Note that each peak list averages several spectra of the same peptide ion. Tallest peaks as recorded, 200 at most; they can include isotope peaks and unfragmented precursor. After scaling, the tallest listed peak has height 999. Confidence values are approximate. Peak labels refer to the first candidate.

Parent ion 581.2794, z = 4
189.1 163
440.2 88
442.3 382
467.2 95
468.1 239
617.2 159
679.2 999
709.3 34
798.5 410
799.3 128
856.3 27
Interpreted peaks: 442.3 -> y8^2+; 798.5 -> y15^2+; 679.2 -> y20^3+; 617.2 -> y18-H2O^3+; 709.3 -> b8-H2O; 189.1 -> a2
Match: TDAPAEAAGAEKPDDSAPARPER (confidence 60%)

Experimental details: Sample origin: Zea mays. The spectra were recorded with HCD fragmentation. Fragment masses are of low resolution, good to about 0.5 m/z.